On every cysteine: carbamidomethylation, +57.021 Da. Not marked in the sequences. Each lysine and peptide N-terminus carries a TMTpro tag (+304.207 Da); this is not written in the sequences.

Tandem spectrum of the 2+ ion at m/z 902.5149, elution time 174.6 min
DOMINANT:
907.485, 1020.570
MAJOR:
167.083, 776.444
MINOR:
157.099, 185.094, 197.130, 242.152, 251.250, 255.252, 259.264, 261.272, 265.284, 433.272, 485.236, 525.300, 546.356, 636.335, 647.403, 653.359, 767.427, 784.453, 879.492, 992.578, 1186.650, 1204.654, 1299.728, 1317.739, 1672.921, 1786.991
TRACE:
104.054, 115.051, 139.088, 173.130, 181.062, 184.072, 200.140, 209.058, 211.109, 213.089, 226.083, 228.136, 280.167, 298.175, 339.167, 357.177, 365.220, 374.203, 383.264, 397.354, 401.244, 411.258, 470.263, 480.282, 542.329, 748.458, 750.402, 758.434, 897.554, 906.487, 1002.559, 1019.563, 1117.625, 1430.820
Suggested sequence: QLTEMLPSILNQL
Assignment confidence: firm
Alternatives: n/a
Modifications: only the fixed ones; Formula: C74[13C]7H139N17[15N]2O24S; Theoretical neutral mass: 1803.0137 Da; Mass error: +0.9 ppm; Share of listed intensity explained: 56%; Bond coverage: 11 of 12; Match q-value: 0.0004; Precursor neutral mass: 1803.015 Da; Peptide ends: one end was not made by the enzyme; Residues the ladder does not order: N11-Q12
Peak assignments: imm M (104.054) | internal-LN-CO (200.140) | internal-LN (228.136) | internal-LPS-H2O (280.167) | internal-LPS (298.175) | y3-NH3+ (357.177) | y3+ (374.203) | internal-LPSI (411.258) | b1+ (433.272) | y4-NH3+ (470.263) | internal-PSILN (525.300) | b2+ (546.356) | b3+ (647.403) | internal-PSILNQ (653.359) | b4-H2O+ (758.434) | y7-NH3+ (767.427) | b4+ (776.444) | y7+ (784.453) | a5+ (879.492) | b5+ (907.485) | a6+ (992.578) | b6-H2O+ (1002.559) | b6+ (1020.570) | b7+ (1117.625) | b8-H2O+ (1186.650) | b8+ (1204.654) | b9-H2O+ (1299.728) | b9+ (1317.739) | b10+ (1430.820) | b12+ (1672.921)

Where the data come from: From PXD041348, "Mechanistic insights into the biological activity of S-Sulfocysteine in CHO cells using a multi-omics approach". This sample is of Cricetulus griseus origin. Sample details: run type: fraction series; strain: CHO-K1 GS; material: cells; extract: tryptic peptides, high pH reversed-phase fraction; fraction: fraction 4. Peptides were produced with trypsin as the protease. Spectra were acquired on timsTOF Pro.